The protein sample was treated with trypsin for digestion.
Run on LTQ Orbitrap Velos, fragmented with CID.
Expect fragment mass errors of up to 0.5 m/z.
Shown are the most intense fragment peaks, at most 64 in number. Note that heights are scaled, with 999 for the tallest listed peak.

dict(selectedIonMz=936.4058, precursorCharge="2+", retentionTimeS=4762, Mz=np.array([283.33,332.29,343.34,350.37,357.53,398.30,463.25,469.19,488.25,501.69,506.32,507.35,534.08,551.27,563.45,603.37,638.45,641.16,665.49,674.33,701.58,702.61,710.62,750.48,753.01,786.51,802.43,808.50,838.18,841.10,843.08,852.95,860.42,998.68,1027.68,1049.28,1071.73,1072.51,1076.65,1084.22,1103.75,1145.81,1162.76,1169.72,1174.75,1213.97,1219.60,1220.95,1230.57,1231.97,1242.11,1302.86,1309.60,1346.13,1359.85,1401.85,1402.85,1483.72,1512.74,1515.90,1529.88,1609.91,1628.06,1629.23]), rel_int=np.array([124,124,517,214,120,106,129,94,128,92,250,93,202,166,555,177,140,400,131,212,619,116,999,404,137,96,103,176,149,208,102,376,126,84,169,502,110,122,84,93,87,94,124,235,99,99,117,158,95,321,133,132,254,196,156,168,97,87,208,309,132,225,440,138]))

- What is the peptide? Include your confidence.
  SFDYQC[Carbamidomethyl]FDVFGYPAR
Reliability: confident, 99%
Not ruled out: none

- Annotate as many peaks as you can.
  b3-H2O: 332.29
y3: 343.34
b3: 350.37
y4-H2O: 488.25
y4: 506.32
y4 M+1: 507.35
y5: 563.45
b5: 641.16
y6: 710.62
y9: 1071.73
b9: 1162.76
y10: 1231.97
b10: 1309.60
y11: 1359.85
b12-NH3: 1512.74
b12: 1529.88

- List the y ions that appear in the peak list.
  y3, y4, y5, y6, y9, y10 and y11.

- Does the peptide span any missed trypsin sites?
  The peptide contains none.

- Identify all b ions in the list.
  b3, b5, b9, b10 and b12.

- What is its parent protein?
  Disintegrin and metalloproteinase domain-containing protein 1a-like (A0A8D0SJK8), residues 547 to 561; the same sequence is also encoded elsewhere (other genes: 7).